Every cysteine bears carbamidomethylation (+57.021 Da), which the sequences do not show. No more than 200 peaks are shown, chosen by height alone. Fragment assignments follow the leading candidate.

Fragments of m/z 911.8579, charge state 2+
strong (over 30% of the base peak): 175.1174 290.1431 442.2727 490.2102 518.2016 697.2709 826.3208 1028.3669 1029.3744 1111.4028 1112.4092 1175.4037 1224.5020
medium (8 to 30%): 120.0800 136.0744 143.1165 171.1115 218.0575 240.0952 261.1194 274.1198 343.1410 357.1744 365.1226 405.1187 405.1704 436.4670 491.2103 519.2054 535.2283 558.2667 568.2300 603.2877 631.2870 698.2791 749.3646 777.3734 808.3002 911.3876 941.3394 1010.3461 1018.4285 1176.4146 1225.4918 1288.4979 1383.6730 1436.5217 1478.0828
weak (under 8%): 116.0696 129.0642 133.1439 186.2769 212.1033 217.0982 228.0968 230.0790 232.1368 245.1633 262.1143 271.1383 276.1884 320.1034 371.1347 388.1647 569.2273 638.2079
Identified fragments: 175.1174 y1 +R, 290.1431 y2 +D, 405.1704 y3 +D, 568.2300 y4 +Y, 697.2709 y5 +E, 826.3208 y6 +E, 941.3394 y7 +D, 1028.3669 y8 +S, 1175.4037 y9 +M(ox), 1288.4979 y10 +L, 274.1198 b2 +LC, 388.1647 b3 +N, 535.2283 b4 +F, 808.3002 y6-18, 1111.4028 y9-64, 371.1347 b3-17, 518.2016 b4-17, 631.2870 b5-17, 262.1143 internal NF, 120.0800 immonium F, 136.0744 immonium Y, 519.2054 b4-17+i, 698.2791 y5+i, 1029.3744 y8+i, 1112.4092 y9-64+i, 1176.4146 y9+i
Top candidate: LCNFLM(ox)SDEEYDDR
Probability: 0.99
Modifications: oxidation on M6 | Calculated monoisotopic mass: 1821.7186 Da | Precursor error: -9.5 ppm | Share of listed intensity explained: 62% | Backbone bonds with an ion: 12 of 13 | Source protein: General transcription factor 3C polypeptide 4 (GTF3C4, Q9UKN8) | Neutral mass: 1821.701 Da | Residues the ladder does not order: L1-C2

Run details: Sample source (organism): Homo sapiens. Fragmentation mode: HCD.